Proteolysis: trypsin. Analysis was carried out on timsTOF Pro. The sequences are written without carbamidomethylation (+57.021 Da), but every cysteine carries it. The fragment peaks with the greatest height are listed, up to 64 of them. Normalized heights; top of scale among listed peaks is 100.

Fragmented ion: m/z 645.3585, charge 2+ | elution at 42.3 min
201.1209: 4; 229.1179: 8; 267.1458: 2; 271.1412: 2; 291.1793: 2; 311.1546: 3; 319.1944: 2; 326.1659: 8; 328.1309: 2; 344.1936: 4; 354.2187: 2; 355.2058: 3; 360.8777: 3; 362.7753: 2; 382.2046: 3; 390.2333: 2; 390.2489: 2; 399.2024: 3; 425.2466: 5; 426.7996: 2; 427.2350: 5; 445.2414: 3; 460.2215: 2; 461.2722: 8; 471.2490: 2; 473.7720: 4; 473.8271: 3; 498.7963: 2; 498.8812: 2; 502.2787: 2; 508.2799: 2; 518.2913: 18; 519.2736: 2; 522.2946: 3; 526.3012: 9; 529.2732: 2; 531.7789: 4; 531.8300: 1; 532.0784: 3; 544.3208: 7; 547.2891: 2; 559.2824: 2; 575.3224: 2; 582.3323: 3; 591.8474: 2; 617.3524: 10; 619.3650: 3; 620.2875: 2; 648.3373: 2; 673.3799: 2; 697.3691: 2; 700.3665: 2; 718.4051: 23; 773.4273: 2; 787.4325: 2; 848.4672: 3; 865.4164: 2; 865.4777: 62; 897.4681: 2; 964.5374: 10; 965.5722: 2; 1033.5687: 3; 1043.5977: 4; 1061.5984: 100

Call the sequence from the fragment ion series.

The precursor ion at m/z 645.3585 carries charge 2+, so its neutral mass is 1288.702 Da.

Here is the y series, read from the C-terminus and starting from water plus a proton (19.018):
y? 319.1944: +300.1766 = a gap that this step does not resolve
y? 390.2333: +71.0389 = A
y? 461.2722: +71.0389 = A
y? 518.2913: +57.0191 = G
y? 617.3524: +99.0611 = V
y? 718.4051: +101.0527 = T
y? 865.4777: +147.0726 = F
y? 964.5374: +99.0597 = V
y? 1061.5984: +97.0610 = P
From: last y ion; to: whole peptide (MH+); difference: 228.11 = possibly D + L/I, or E + V, or M + P

In the b series, reading runs from the N-terminus and begins at a proton (1.007):
b2 229.1179: +228.1106 = possibly D + L/I, or E + V, or M + P
b3 326.1659: +97.0480 = P
b4 425.2466: +99.0807 = V

Partial sequence: [228.1106 Da]PVFTVGAA[300.1766 Da].

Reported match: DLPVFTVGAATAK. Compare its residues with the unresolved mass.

228.1106 = DL (calculated 228.111)
300.1766 = TAK (calculated 300.180)
Its calculated mass is 1288.703 Da, and the precursor gives 1288.702.

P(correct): 99%
Ion assignments: 319.1944 y3 | 390.2333 y4 | 461.2722 y5 | 518.2913 y6 | 617.3524 y7 | 718.4051 y8 | 865.4777 y9 | 964.5374 y10 | 1061.5984 y11 | 229.1179 b2 | 326.1659 b3 | 425.2466 b4 | 848.4672 y9-NH3 | 473.7720 y10-H2O++ | 1043.5977 y11-H2O | 522.2946 y11-H2O++ | 201.1209 a2 | 344.1936 int(PVF) | 445.2414 int(PVFT)